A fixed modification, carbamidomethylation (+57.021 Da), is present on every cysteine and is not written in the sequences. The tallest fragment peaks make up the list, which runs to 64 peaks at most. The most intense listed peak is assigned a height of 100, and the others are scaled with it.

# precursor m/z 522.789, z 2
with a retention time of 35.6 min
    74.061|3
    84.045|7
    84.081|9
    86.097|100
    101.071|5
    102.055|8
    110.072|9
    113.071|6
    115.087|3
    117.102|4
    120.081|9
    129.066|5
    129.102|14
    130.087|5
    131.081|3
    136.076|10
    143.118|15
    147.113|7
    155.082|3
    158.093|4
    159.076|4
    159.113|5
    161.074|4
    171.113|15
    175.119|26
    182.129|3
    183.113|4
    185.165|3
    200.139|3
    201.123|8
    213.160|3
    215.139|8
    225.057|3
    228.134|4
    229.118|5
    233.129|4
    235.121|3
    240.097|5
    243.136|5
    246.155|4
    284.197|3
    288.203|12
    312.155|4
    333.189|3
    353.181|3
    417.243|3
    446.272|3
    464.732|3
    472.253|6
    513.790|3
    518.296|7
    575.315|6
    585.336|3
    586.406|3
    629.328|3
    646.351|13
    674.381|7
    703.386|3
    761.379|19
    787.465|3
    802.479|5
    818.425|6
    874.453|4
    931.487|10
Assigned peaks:
* 74.061 = immonium T
* 84.045 = immonium E-18
* 86.097 = immonium L/I
* 101.071 = immonium Q
* 102.055 = immonium E
* 143.118 = a2
* 158.093 = y1-17
* 171.113 = b2
* 175.119 = y1
* 201.123 = LD-28 internal
* 215.139 = EI-28 internal
* 229.118 = LD internal
* 243.136 = EI internal
* 284.197 = b3
* 288.203 = y2
* 417.243 = y3
* 518.296 = y4
* 629.328 = y5-17
* 646.351 = y5
* 761.379 = y6
* 931.487 = y8
Matches: {"LGLDQTEIR": "very high"}
Modifications: none; Formula: C44H77N13O16; Explained intensity: 58%; Protein match: Molybdopterin-dependent oxidoreductase (OGH68_13400, A0ABY6IHM3)

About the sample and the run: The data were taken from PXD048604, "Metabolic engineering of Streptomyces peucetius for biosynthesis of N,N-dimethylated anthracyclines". The material is from Streptomyces peucetius subsp. caesius. Protein cleavage by trypsin. Fragmentation by HCD; spectra measured on Q Exactive HF.